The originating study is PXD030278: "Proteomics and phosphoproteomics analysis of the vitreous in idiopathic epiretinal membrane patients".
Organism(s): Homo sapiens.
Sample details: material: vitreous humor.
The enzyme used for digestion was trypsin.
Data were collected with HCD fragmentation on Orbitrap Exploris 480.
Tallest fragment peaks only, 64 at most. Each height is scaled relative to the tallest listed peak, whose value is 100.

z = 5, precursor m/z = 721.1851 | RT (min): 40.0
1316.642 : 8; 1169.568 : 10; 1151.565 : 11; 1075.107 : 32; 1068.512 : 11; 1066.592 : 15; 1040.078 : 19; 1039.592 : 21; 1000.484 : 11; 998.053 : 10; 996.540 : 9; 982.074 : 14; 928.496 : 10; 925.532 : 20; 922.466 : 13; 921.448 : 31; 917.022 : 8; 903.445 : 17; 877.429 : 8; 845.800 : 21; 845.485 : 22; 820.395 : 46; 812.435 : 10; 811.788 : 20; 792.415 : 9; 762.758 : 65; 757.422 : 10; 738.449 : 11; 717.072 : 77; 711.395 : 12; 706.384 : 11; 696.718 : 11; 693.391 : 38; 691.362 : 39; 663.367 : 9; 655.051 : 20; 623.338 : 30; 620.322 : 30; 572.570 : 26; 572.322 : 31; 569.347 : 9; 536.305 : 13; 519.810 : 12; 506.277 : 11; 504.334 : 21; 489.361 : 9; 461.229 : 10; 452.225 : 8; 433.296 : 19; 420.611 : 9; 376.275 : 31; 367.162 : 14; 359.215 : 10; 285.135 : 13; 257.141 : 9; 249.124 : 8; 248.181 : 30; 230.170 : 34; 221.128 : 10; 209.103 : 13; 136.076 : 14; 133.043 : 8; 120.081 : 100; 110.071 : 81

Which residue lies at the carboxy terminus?
K, that is, lysine.

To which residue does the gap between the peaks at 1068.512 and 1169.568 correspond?
Between the peaks lies a gap of 101.056, matching threonine (T), for which the residue mass is 101.048.

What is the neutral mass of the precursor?
Take the m/z, subtract 1.00728, multiply what remains by 5, and you get 3600.889 Da.

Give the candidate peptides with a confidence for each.
* (+229.16)-EFNAETFTFHADIC(+57.02)TLSEK(+229.16)ERQIK(+229.16) | 0.99

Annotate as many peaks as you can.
{"F immonium": 120.081, "H immonium": 110.071, "y14^3": 717.072, "y15^3": 762.758, "b5": 820.395, "b4": 691.362, "y13^3": 693.391, "cleaved tag": 230.170, "y14^2": 1075.107, "b6": 921.448, "y1": 376.275, "b3": 620.322, "y13^2": 1039.592, "y11^2": 925.532, "y12^3": 655.051, "y16^3": 811.788, "b6-H2O": 903.445, "y14-NH3^2": 1066.592, "y12^2": 982.074, "int HA": 209.103, "int FH": 285.135, "b7": 1068.512, "b2": 506.277, "y8^2": 738.449, "b8-H2O": 1151.565, "b8": 1169.568, "b1": 359.215, "int TF-CO": 221.128, "y2": 489.361, "a4": 663.367, "y6^3": 420.611, "int FH-CO": 257.141, "int TF": 249.124, "C(cam) immonium": 133.043, "y11-NH3^2": 917.022, "b9": 1316.642}

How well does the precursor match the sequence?
Taking 721.1844 as the calculated m/z, the error equals +1.0 ppm.

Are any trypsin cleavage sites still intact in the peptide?
The enzyme failed to cut after K19 and R21, giving a count of 2.